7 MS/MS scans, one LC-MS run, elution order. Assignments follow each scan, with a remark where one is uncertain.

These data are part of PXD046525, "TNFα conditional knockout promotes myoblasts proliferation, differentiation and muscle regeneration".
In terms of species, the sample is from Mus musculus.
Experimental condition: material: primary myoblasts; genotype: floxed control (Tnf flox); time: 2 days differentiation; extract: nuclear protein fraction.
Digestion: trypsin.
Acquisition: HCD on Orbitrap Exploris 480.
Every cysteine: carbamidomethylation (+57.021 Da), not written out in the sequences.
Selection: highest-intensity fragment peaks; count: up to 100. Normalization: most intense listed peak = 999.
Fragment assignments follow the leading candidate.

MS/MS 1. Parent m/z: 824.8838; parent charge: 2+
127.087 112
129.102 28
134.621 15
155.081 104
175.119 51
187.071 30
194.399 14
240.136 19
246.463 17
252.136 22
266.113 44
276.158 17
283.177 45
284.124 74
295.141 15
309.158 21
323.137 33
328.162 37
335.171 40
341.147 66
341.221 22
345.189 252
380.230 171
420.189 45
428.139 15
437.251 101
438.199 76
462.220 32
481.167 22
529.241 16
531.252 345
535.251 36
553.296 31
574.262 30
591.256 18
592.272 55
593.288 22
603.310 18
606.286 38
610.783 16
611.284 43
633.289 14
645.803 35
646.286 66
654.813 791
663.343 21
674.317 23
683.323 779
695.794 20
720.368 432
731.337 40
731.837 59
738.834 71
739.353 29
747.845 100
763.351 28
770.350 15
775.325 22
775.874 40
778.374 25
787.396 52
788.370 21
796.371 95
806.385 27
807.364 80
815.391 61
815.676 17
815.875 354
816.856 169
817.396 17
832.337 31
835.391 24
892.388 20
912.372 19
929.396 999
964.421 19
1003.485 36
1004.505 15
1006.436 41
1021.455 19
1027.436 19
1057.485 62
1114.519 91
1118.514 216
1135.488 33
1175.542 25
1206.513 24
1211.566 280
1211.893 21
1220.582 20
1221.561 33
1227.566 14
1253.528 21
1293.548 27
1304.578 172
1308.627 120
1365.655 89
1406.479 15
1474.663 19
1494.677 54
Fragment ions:
175.119,y1
345.189,y3
531.252,y5
646.286,y6
775.325,y7
832.337,y8
929.396,y9
1057.485,y10
1114.519,y11
1211.566,y12
606.286,y12(2+)
1308.627,y13
654.813,y13(2+)
683.323,y14(2+)
1494.677,y15
747.845,y15(2+)
796.371,y16(2+)
155.081,b2
284.124,b3
341.147,b4
438.199,b5
535.251,b6
592.272,b7
720.368,b8
1003.485,b11
1118.514,b12
1175.542,b13
1304.578,b14
328.162,y3-NH3
912.372,y9-NH3
645.803,y13-H2O(2+)
674.317,y14-H2O(2+)
738.834,y15-H2O(2+)
266.113,b3-H2O
323.137,b4-H2O
420.189,b5-H2O
574.262,b7-H2O
127.087,a2
815.875,p-H2O(2+)
187.071,EG internal
252.136,GPP internal
283.177,PGK internal
309.158,GPPG internal
380.230,PPGK internal
437.251,PGKPG internal
Rank 1: GPEGPPGKPGEDGEP(ox)GR
ID confidence: 0.75
Observed mass: 1647.753 Da

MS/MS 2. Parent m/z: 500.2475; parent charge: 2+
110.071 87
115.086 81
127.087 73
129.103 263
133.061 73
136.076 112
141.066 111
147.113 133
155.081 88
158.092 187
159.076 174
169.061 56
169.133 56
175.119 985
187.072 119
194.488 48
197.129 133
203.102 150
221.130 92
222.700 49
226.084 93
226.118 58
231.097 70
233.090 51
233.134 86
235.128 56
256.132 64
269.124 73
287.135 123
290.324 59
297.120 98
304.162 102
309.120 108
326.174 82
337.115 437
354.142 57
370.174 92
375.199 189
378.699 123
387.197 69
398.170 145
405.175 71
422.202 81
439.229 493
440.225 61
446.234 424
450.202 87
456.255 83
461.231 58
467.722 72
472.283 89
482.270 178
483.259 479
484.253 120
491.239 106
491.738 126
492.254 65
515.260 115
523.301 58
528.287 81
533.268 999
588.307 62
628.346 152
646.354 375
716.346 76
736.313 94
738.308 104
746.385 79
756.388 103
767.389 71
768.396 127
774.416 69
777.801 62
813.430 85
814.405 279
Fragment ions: no ion series assigned
Rank 1: no peptide assigned
Observed mass: 998.480 Da

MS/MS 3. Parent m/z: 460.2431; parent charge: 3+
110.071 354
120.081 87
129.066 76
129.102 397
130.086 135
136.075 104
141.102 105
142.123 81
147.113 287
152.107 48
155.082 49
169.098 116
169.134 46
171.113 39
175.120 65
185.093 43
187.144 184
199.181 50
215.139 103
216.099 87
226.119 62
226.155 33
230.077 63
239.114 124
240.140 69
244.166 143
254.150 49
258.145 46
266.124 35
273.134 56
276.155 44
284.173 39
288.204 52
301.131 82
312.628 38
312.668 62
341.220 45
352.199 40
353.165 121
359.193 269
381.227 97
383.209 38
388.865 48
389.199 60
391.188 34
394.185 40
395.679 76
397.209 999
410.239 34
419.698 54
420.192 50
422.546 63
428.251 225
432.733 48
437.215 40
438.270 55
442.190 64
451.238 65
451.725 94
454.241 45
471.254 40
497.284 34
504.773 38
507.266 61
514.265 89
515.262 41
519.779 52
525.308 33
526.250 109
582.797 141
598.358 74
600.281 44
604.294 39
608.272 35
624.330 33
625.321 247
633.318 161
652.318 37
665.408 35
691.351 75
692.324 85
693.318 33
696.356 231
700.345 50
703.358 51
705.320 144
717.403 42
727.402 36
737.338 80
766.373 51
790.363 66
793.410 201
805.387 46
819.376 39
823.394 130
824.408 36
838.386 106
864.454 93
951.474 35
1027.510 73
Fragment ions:
147.113,y1
428.251,y4
598.358,y6
727.402,y7
864.454,y8
432.733,y8(2+)
1027.510,y9
514.265,y9(2+)
582.797,y10(2+)
388.865,y10(3+)
633.318,y11(2+)
422.546,y11(3+)
215.139,b2
352.199,b3
515.262,b4
652.318,b5
391.188,b6(2+)
838.386,b7
419.698,b7(2+)
951.474,b8
129.102,y1-H2O
130.086,y1-NH3
410.239,y4-H2O
187.144,a2
624.330,a5
454.241,p-H2O(3+)
397.209,EGLP internal
437.215,HEGL internal
110.071,H immonium
136.075,Y immonium
389.199,y10(3+) M+1
Rank 1: LTHYHEGLPT(-h2o)TK
ID confidence: 0.45
Could also be: LTHYHEGLPTT(-h2o)K - 0.45
The doubt is over which residue is modified.
Observed mass: 1377.707 Da

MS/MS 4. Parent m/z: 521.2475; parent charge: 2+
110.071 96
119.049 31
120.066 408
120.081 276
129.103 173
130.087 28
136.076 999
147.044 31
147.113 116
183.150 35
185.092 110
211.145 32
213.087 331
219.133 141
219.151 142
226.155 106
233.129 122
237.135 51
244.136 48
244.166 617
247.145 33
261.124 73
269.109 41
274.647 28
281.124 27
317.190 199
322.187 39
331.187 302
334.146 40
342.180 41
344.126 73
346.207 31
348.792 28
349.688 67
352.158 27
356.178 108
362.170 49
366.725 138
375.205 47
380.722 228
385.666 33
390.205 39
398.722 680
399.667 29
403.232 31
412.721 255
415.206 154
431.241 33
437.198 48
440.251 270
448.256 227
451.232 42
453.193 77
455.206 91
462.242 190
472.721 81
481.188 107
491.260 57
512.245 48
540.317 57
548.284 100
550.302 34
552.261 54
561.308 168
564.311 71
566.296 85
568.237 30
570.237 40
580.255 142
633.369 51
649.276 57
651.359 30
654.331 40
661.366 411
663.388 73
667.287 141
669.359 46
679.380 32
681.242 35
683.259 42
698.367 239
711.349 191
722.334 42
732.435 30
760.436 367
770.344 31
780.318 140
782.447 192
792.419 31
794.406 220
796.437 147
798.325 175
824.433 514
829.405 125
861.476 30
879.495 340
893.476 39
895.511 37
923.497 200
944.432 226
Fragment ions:
147.113,y1
244.166,y2
375.205,y3
462.242,y4
561.308,y5
698.367,y6
349.688,y6(2+)
829.405,y7
415.206,y7(2+)
944.432,y8
472.721,y8(2+)
213.087,b2
344.126,b3
481.188,b4
580.255,b5
667.287,b6
334.146,b6(2+)
798.325,b7
399.667,b7(2+)
129.103,y1-H2O
130.087,y1-NH3
226.155,y2-H2O
649.276,b6-H2O
780.318,b7-H2O
185.092,a2
453.193,a4
552.261,a5
512.245,p-H2O(2+)
455.206,MHVS internal
110.071,H immonium
Rank 1: PDMHVSMPK
ID confidence: 0.99
Modified residues: none
Source protein: AHNAK nucleoprotein (Ahnak, E9Q616)
Taxon: Mus musculus
Observed mass: 1040.480 Da
Cleavage: one end was not made by the enzyme

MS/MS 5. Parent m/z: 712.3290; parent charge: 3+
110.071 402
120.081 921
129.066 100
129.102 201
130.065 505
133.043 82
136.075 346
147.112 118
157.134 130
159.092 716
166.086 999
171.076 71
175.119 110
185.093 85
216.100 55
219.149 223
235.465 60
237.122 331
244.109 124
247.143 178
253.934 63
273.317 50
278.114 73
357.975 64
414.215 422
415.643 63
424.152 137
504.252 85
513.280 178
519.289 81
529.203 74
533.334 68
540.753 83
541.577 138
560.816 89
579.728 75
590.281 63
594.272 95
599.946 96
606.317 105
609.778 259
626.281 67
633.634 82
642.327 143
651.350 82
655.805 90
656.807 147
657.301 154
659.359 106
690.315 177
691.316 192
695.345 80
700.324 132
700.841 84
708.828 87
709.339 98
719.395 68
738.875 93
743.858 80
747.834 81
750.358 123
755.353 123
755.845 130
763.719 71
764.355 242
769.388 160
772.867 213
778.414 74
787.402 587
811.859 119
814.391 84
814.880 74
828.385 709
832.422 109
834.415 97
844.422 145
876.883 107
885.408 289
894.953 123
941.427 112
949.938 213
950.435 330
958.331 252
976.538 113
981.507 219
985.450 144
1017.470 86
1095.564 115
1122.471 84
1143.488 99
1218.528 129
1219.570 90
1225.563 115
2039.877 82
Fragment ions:
166.086,y1
237.122,y2
690.315,y12(2+)
811.859,y15(2+)
414.215,b3
513.280,b4
642.327,b5
1017.470,b9
1225.563,b11
656.807,b12(2+)
700.324,b13(2+)
764.355,b14(2+)
828.385,b15(2+)
949.938,b17(2+)
985.450,b18(2+)
691.316,b13-H2O(2+)
755.353,b14-H2O(2+)
755.845,b14-NH3(2+)
941.427,b17-NH3(2+)
129.066,GA internal
216.100,SQ internal
244.109,WG internal
110.071,H immonium
120.081,F immonium
136.075,Y immonium
159.092,W immonium
950.435,b17(2+) M+1
Rank 1: YLHVEGGNFHASSQQWGAF
ID confidence: 0.99
Modified residues: none
Source protein: Recombining binding protein suppressor of hairless (Rbpj, P31266)
Taxon: Mus musculus
Observed mass: 2133.965 Da
Cleavage: one end was not made by the enzyme

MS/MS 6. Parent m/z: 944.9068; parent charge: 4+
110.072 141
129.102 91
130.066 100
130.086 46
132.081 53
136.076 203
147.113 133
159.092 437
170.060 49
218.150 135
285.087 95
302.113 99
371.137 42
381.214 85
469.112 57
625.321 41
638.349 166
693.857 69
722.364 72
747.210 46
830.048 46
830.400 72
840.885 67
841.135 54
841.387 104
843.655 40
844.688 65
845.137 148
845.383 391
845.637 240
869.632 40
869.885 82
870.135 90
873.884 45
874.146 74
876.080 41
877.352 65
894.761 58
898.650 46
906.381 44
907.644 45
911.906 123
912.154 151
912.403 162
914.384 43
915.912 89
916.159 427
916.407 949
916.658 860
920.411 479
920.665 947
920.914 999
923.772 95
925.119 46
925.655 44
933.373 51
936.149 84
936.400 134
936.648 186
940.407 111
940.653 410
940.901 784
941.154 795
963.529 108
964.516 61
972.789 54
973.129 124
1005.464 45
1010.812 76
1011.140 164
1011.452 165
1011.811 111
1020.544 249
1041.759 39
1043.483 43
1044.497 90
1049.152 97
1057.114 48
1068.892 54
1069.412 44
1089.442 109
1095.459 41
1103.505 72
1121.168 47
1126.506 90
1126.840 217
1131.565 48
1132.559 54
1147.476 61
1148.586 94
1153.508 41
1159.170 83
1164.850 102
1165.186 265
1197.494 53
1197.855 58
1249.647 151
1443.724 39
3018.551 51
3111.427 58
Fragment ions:
147.113,y1
218.150,y2
381.214,y3
638.349,y6
963.529,y9
1020.544,y10
1148.586,y11
1249.647,y12
625.321,y12(2+)
693.857,y13(2+)
1443.724,y14
722.364,y14(2+)
1044.497,y20(2+)
830.048,y23(3+)
894.761,y25(3+)
923.772,y26(3+)
972.789,y27(3+)
1010.812,y28(3+)
1049.152,y29(3+)
1103.505,y30(3+)
1159.170,y31(3+)
869.632,y31(4+)
1197.494,y32(3+)
302.113,b2
469.112,b3
747.210,b5
129.102,y1-H2O
130.086,y1-NH3
1131.565,y11-NH3
371.137,b3-H3PO4
920.411,p-H3PO4(4+)
940.407,p-H2O(4+)
940.653,p-NH3(4+)
110.072,H immonium
136.076,Y immonium
159.092,W immonium
869.885,y31(4+) M+1
870.135,y31(4+) M+2
920.665,p-H3PO4(4+) M+1
920.914,p-H3PO4(4+) M+2
940.901,p-NH3(4+) M+1
941.154,p-NH3(4+) M+2
973.129,y27(3+) M+1
1011.140,y28(3+) M+1
1132.559,y11-NH3 M+1
Rank 1: WDS(ph)YDNFSGHREDGMEEVVGHTQGPLDGSLYAK
ID confidence: 0.80
Could also be: WDSYDNFS(ph)GHREDGMEEVVGHTQGPLDGSLYAK - 0.05; WDSY(ph)DNFSGHREDGMEEVVGHTQGPLDGSLYAK - 0.05
The doubt is over which residue is modified.
Source protein: Tensin-1 (Tns1, E9Q0S6)
Taxon: Mus musculus
Observed mass: 3775.598 Da

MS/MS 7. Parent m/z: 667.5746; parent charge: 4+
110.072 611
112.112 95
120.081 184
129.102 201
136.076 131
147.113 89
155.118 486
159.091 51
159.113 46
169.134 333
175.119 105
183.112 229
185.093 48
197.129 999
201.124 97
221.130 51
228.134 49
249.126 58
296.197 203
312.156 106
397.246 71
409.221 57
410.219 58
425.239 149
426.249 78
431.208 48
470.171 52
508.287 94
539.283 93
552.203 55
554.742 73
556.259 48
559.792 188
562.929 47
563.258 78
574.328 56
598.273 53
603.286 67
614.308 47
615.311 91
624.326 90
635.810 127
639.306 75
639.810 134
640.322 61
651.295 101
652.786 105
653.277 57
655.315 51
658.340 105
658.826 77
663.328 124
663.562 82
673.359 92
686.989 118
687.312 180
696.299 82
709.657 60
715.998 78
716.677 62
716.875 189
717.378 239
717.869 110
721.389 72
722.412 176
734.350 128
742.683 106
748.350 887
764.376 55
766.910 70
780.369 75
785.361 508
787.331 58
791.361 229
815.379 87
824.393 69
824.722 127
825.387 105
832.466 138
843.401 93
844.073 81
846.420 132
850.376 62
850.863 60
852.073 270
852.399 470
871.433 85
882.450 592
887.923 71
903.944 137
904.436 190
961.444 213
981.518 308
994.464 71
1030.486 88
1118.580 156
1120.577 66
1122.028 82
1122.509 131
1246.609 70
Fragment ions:
175.119,y1
409.221,y3
508.287,y4
722.412,y6
882.450,y7
981.518,y8
1118.580,y9
559.792,y9(2+)
673.359,y11(2+)
716.875,y12(2+)
846.420,y14(2+)
903.944,y15(2+)
961.444,y16(2+)
686.989,y17(3+)
715.998,y18(3+)
1122.028,y19(2+)
748.350,y19(3+)
791.361,y20(3+)
824.393,y21(3+)
843.401,y22(3+)
197.129,b2
296.197,b3
425.239,b4
431.208,b8(2+)
562.929,b15(3+)
615.311,y10-NH3(2+)
652.786,b12-H2O(2+)
112.112,a1
169.134,a2
397.246,a4
663.328,p-NH3(4+)
185.093,PS internal
228.134,VQ internal
552.203,PSHDD internal
110.072,H immonium
120.081,F immonium
563.258,b15(3+) M+1
717.378,y12(2+) M+1
824.722,y21(3+) M+1
Rank 1: (+26)-LGVEPSHDDCVSVQHVCTIVSFR
ID confidence: 0.85
Modified residues: an acetaldehyde adduct on the N-terminus
Source protein: Hexokinase-1 (Hk1, P17710)
Taxon: Mus musculus
Observed mass: 2666.269 Da